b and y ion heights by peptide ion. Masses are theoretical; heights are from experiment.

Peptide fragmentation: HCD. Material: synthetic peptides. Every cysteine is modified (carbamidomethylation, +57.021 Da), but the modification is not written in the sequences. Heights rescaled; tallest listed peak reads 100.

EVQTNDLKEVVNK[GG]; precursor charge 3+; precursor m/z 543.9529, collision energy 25
188.103[4] "y2++"
229.118[17] "b2"
237.637[9] "y3++"
261.156[73] "y1"
357.177[7] "b3"
375.199[87] "y2"
472.282[17] "y7++"
474.267[38] "y3"
529.262[7] "b9++"
529.796[19] "y8++"
573.336[9] "y4"
586.817[32] "y9++"
628.330[14] "b11++"
637.341[100] "y10++"
685.352[6] "b12++"
701.370[65] "y11++"
702.378[27] "y5"
750.904[5] "y12++"
830.473[8] "y6"
928.473[7] "b8"
1057.516[5] "b9"
1156.584[7] "b10"

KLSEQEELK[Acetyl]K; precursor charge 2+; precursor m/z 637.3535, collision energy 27
147.113[48] "y1"
242.186[21] "b2"
317.218[39] "y2"
430.302[13] "y3"
458.261[9] "b4"
559.345[17] "y4"
688.388[9] "y5"
715.362[6] "b6"
816.446[15] "y6"
844.405[15] "b7"
945.489[18] "y7"
957.489[19] "b8"
1032.521[100] "y8"
1127.594[42] "b9"
1145.605[56] "y9"

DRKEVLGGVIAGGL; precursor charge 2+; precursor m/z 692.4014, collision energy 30
132.102[26] "y1"
189.123[51] "y2"
246.145[35] "y3"
272.135[6] "b2"
317.182[52] "y4"
400.230[8] "b3"
428.238[15] "b8++"
430.266[29] "y5"
477.772[100] "b9++"
529.273[14] "b4"
534.314[68] "b10++"
569.833[30] "b11++"
598.343[20] "b12++"
626.854[23] "b13++"
628.341[21] "b5"
634.888[11] "y13++"
643.377[7] "y8"
741.425[33] "b6"
756.461[7] "y9"
798.447[14] "b7"
855.468[22] "b8"
954.537[72] "b9"
1067.621[74] "b10"
1138.658[23] "b11"
1195.679[7] "b12"
1252.701[8] "b13"

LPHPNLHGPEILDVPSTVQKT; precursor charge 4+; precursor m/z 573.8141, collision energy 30
120.066[3] "y1"
211.144[2] "b2"
248.160[6] "y2"
348.203[9] "b3"
376.219[4] "y3"
380.714[49] "y7++"
430.248[1] "y8++"
475.287[4] "y4"
478.589[2] "b13+++"
546.783[18] "b10++"
576.335[7] "y5"
603.325[38] "b11++"
659.867[10] "b12++"
663.367[15] "y6"
717.380[100] "b13++"
742.404[7] "y14++"
760.420[32] "y7"
766.915[16] "b14++"
809.442[6] "b7"
866.463[1] "b8"

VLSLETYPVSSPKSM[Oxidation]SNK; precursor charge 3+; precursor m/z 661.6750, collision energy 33
147.113[7] "y1"
213.160[55] "b2"
261.156[2] "y2"
300.192[23] "b3"
348.188[7] "y3"
404.205[2] "y7++"
447.721[2] "y8++"
491.237[4] "y9++"
582.255[8] "y5"
589.298[100] "y11++"
670.829[30] "y12++"
721.353[18] "y13++"
785.875[27] "y14++"
807.403[28] "y7"
818.419[5] "b15++"
885.933[26] "y16++"
894.435[16] "y8"
942.475[4] "y17++"
981.467[34] "y9"
1080.535[9] "y10"
1177.588[83] "y11"
1340.651[6] "y12"
1441.699[2] "y13"

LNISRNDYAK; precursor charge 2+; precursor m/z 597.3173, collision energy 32
147.113[100] "y1"
218.150[25] "y2"
228.134[38] "b2"
381.213[33] "y3"
407.214[12] "b7++"
483.754[8] "y8++"
488.746[8] "b8++"
540.775[29] "y9++"
584.352[8] "b5"
610.283[8] "y5"
766.384[8] "y6"
813.421[75] "b7"
853.416[17] "y7"
966.500[25] "y8"
976.485[38] "b8"
1047.522[46] "b9"
1080.543[8] "y9"

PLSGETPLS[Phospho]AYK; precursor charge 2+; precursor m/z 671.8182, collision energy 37
147.113[68] "y1"
211.144[100] "b2"
298.176[33] "b3"
310.176[32] "y2"
381.213[13] "y3"
484.240[14] "b5"
585.288[16] "b6"
758.348[10] "y6"

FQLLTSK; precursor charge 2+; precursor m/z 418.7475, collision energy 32
147.113[70] "y1"
234.145[76] "y2"
276.134[68] "b2"
335.193[98] "y3"
389.218[8] "b3"
448.277[44] "y4"
561.361[100] "y5"
689.419[23] "y6"

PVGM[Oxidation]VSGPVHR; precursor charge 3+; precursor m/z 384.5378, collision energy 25
156.593[5] "y2++"
175.119[18] "y1"
197.128[14] "b2"
254.150[10] "b3"
254.653[51] "y4++"
283.164[30] "y5++"
312.178[35] "y2"
326.680[14] "y6++"
376.214[8] "y7++"
401.185[47] "b4"
411.246[26] "y3"
449.732[5] "y8++"
478.243[36] "y9++"
500.254[22] "b5"
508.299[57] "y4"
527.777[18] "y10++"
565.320[100] "y5"
587.286[3] "b6"
644.307[16] "b7"
652.353[59] "y6"
751.421[19] "y7"
840.428[2] "b9"

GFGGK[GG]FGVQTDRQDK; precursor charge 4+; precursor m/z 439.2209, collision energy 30
147.113[15] "y1"
205.097[21] "b2"
262.119[1] "b3"
262.140[2] "y2"
273.653[5] "y4++"
319.140[1] "b4"
331.167[2] "y5++"
381.691[6] "y6++"
445.720[24] "y7++"
479.248[37] "y11+++"
495.254[19] "y8++"
498.248[39] "b13+++"
517.262[11] "y13+++"
523.765[68] "y9++"
546.299[10] "y4"
547.275[4] "b10++"
561.278[7] "b5"
597.299[100] "y10++"
661.326[9] "y5"
718.368[17] "y11++"
746.879[3] "y12++"
762.374[20] "y6"
765.368[2] "b7"
890.433[14] "y7"
989.501[2] "y8"
1046.522[3] "y9"

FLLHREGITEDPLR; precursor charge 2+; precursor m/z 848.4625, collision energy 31
175.119[13] "y1"
261.160[2] "b2"
385.256[100] "y3"
500.283[5] "y4"
511.303[1] "b4"
656.338[3] "b11++"
661.844[2] "y11++"
667.404[2] "b5"
704.865[1] "b12++"
730.373[1] "y6"
796.446[2] "b6"
900.479[3] "y8"
1029.521[3] "y9"
1196.642[6] "b10"
1311.669[78] "b11"
1521.806[3] "b13"